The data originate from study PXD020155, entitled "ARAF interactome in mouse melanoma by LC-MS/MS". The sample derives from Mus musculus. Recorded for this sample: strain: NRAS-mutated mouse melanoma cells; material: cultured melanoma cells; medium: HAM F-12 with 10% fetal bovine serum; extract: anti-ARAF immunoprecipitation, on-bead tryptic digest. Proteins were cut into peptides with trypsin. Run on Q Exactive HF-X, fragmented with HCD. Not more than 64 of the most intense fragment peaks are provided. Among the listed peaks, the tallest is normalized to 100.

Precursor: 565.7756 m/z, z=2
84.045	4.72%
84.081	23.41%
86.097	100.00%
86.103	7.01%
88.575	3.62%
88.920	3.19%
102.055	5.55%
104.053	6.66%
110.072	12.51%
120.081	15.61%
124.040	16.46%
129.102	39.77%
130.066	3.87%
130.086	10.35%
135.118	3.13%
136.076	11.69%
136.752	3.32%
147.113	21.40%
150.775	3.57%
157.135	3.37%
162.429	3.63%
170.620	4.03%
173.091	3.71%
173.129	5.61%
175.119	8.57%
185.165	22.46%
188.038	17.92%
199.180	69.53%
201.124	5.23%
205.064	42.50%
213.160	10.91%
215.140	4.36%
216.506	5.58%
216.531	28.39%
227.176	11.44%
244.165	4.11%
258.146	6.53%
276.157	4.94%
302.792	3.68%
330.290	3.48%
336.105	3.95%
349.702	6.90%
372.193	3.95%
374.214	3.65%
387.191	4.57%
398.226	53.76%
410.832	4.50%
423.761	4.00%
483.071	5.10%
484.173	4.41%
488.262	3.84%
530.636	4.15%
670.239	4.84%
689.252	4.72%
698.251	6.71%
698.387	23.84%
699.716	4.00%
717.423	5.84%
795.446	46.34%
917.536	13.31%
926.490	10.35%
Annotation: 175.12: y1+, 374.21: y3+, 488.26: y4+, 698.39: y6+, 349.70: y6++, 795.45: y7+, 398.23: y7++, 926.49: y8+, 205.06: b2+, 336.11: b3+, 84.05: imm Q-NH3, 86.10: imm L/I, 104.05: imm M
Suggested sequence: GM[Oxidation]MPPLNAQR [99%]
Mods: oxidation on M2
Formula: C46H79N15O14S2
Calculated monoisotopic mass: 1129.5372 Da
Error: -0.5 ppm
Intensity explained: 40%
Bond coverage: 6 of 9
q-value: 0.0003